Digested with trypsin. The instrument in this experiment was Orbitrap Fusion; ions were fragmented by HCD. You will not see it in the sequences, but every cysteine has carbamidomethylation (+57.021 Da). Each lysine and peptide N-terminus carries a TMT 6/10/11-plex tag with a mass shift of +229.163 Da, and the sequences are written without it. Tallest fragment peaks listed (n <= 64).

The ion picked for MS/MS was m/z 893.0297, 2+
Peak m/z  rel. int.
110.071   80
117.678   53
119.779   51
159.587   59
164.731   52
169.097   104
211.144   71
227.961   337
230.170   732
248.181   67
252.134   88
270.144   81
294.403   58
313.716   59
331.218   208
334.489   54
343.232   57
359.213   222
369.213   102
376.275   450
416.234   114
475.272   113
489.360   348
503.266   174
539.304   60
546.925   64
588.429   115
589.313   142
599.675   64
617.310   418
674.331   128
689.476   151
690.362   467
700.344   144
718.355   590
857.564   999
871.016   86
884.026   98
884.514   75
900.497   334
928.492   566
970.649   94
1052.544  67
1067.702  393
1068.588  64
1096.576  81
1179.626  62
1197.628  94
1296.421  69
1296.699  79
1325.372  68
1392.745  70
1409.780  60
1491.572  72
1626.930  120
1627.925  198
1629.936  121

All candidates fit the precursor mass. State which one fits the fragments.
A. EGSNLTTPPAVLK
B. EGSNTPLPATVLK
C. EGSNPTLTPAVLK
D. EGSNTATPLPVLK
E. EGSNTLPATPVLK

Which one? B, EGSNTPLPATVLK.

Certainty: very strong
Fragment assignments: 169.097 (internal-PA), 211.144 (internal-PL), 230.170 (intact tag), 252.134 (internal-PAT-H2O), 270.144 (internal-PAT), 331.218 (a1), 359.213 (b1), 369.213 (internal-PATV), 376.275 (y1), 416.234 (b2), 475.272 (a3), 489.360 (y2), 503.266 (b3), 588.429 (y3), 589.313 (a4), 617.310 (b4), 689.476 (y4), 690.362 (a5), 700.344 (b5-H2O), 718.355 (b5), 857.564 (y6), 884.026 (parent-H2O++), 884.514 (parent-NH3++), 900.497 (a7), 928.492 (b7), 970.649 (y7), 1067.702 (y8), 1068.588 (a9), 1096.576 (b9), 1179.626 (b10-H2O), 1197.628 (b10), 1296.699 (b11), 1392.745 (b12-NH3), 1409.780 (b12)